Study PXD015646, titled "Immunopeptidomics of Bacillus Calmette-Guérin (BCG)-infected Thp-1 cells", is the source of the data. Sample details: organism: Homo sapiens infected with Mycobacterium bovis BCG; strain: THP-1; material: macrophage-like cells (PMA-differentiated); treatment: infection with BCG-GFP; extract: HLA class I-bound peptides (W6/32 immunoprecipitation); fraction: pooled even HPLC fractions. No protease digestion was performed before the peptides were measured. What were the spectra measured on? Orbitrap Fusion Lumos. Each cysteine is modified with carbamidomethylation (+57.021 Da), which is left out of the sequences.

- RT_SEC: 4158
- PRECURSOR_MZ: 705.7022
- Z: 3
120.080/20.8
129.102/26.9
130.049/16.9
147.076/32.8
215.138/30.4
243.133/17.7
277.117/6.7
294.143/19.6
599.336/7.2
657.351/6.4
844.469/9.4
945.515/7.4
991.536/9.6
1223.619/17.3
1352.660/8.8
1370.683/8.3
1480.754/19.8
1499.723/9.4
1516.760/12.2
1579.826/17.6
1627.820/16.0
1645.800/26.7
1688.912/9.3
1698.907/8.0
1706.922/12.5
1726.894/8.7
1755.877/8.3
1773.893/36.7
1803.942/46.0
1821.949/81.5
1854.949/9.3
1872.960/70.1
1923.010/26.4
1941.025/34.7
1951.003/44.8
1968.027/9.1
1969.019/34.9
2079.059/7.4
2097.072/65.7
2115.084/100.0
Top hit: EIVKEFMTPRKLSFDFQ (good, 90%)
PTMs: none
Chemical formula: C98H151N23O27S
Monoisotopic mass: 2114.0870 Da
Precursor mass error: -1.1 ppm
Intensity explained: 73%
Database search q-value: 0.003
Protein match: Tryptophan--tRNA ligase, cytoplasmic (WARS1, P23381)
Location: 455-471
Neutral mass: 2114.085 Da
Labelled peaks: imm(F) at 120.08, y1-NH3 at 130.05, y1 at 147.08, a2 at 215.14, b2 at 243.13, y2-NH3 at 277.12, y2 at 294.14, b5 at 599.34, y11-NH3 at 1352.66, y12-NH3 at 1499.72, y12 at 1516.76, y13 at 1645.80, b14-H2O at 1688.91, b14 at 1706.92, y14-H2O at 1755.88, y14 at 1773.89, b15-H2O at 1803.94, b15 at 1821.95, y15-H2O at 1854.95, y15 at 1872.96, a16 at 1941.03, b16-H2O at 1951.00, y16-H2O at 1968.03, b16 at 1969.02, parent at 2115.08